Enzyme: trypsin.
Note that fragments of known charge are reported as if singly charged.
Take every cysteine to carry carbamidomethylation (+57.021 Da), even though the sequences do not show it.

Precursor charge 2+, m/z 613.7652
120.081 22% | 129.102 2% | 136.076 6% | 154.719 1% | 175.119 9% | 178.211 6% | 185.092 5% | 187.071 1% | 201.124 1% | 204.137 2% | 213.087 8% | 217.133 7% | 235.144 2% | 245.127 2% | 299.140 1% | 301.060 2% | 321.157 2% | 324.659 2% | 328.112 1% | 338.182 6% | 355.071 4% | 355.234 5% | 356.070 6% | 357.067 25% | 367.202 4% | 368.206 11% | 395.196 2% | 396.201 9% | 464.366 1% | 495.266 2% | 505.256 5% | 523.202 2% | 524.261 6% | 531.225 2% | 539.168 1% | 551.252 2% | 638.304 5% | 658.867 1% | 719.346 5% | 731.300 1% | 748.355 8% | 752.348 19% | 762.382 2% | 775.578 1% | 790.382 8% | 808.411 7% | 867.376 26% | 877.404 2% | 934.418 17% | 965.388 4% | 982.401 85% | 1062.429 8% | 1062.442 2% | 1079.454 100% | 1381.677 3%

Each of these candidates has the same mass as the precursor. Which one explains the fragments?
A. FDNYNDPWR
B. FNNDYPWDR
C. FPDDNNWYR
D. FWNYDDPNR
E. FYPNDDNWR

C (FPDDNNWYR). Matched b and y ions by option: 2 for A, 2 for B, 9 for C, 2 for D and 2 for E.

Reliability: 99%
Annotation:
* 1079.454 = y(8)
* 982.401 = y(7)
* 867.376 = y(6)
* 120.081 = imm F
* 752.348 = y(5)
* 175.119 = y(1)
* 1062.429 = y(8)-NH3
* 213.087 = internal PD
* 217.133 = a(2)
* 524.261 = y(3)
* 338.182 = y(2)
* 136.076 = imm Y
* 638.304 = y(4)
* 185.092 = internal PD-CO
* 245.127 = b(2)
* 321.157 = y(2)-NH3
* 531.225 = y(8)-H2O++
* 328.112 = internal PDD